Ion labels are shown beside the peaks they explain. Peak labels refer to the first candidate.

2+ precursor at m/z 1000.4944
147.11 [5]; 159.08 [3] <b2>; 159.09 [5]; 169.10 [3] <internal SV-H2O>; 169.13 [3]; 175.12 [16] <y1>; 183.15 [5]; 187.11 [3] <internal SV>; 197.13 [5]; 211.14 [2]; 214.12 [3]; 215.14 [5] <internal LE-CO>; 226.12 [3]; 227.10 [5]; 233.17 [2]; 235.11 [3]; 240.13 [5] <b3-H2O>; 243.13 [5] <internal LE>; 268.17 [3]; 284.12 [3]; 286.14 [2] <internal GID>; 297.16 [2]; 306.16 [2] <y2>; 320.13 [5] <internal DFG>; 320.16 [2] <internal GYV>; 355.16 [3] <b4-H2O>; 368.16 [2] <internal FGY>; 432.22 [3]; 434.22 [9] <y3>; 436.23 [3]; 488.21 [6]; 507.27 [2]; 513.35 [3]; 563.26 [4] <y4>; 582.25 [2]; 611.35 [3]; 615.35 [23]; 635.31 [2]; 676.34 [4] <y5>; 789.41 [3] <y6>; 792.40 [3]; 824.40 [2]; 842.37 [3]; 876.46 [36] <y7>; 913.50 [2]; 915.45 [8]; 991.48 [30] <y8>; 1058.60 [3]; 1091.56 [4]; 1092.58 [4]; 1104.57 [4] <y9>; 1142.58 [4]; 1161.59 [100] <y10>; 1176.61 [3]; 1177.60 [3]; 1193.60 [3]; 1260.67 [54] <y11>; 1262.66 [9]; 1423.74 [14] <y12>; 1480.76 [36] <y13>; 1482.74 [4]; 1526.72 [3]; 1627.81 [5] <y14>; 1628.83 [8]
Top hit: ASVDFGYVGIDSILEQMR (high)
Mods: none
Formula: C88H138N22O29S
Calculated mass: 1998.9721 Da
Bonds covered: 15 of 17

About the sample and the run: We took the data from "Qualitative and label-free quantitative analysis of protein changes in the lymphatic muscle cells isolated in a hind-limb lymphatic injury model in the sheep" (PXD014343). The sample under study is from Ovis aries. Recorded for this sample: material: primary lymphatic muscle cells (cultured); medium: DMEM high glucose with 10% fetal bovine serum; pooling: cells pooled from three sheep by leg of origin. Enzyme used for proteolysis: trypsin. The instrument used was Q Exactive.